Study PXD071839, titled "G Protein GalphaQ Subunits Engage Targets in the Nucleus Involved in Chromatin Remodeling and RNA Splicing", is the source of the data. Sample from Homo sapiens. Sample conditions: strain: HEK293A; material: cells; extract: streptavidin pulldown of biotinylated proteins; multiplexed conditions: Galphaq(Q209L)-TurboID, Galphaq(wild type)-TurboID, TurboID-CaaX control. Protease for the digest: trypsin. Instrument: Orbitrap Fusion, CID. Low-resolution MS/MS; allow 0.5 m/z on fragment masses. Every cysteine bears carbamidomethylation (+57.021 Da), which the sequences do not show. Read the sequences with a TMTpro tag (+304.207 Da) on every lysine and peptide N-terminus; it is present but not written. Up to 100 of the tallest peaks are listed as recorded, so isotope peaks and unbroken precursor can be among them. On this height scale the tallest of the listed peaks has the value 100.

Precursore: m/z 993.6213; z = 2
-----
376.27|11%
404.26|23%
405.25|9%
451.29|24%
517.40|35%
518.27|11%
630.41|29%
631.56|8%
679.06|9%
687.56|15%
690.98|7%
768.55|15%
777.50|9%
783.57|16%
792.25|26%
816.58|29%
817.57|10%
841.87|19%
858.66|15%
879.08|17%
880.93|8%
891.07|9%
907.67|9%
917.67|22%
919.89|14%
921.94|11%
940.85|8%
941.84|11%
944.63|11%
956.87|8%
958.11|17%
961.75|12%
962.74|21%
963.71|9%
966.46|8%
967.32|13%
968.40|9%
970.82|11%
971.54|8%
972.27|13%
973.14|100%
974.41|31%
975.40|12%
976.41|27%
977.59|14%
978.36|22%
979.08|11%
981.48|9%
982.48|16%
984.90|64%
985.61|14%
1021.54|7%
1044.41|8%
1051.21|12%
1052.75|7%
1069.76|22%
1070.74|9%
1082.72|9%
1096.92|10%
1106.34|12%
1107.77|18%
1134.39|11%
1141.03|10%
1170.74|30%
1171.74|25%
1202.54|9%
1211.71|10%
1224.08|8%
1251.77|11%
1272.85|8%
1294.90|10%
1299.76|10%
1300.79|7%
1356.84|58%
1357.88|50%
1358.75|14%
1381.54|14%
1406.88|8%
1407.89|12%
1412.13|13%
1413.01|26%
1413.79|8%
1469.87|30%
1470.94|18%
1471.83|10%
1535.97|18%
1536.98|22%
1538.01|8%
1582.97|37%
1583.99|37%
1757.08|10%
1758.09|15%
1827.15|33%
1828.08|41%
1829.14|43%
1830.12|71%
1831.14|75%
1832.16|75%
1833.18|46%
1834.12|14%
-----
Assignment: VLLGETGKEK (prob. 99%)
Molecular formula: C71[13C]21H159N15[15N]6O25
Monoisotopic mass: 1985.2343 Da
Mass error: -3.1 ppm
Cleavages seen: 8 of 9
Source protein: Small ribosomal subunit protein uS17 (RPS11, P62280)
Location: 23-32
Species: Homo sapiens
Measured neutral mass: 1985.228 Da
Residues whose order the peaks leave open: G7-K8
Assignments: 984.90 [precursor-H2O++]; 1356.84 [y7]; 1357.88 [y7 13C]; 1583.99 [y9 13C]; 1582.97 [y9]; 517.40 [b2]; 1170.74 [y5]; 1469.87 [y8]; 816.58 [b5]; 630.41 [b3]; 792.25 [y9++]; 1171.74 [y5 13C]; 451.29 [y1]; 404.26 [b1]; 917.67 [b6]; 1069.76 [y4]; 1535.97 [b9]; 1470.94 [y8 13C]; 687.56 [b4]; 376.27 [a1]; 518.27 [b2 13C]; 1299.76 [y6]; 817.57 [b5 13C]; 1070.74 [y4 13C]; 679.06 [y7++]; 1406.88 [b8]; 631.56 [b3 13C]; 1300.79 [y6 13C]; 1052.75 [y4-NH3]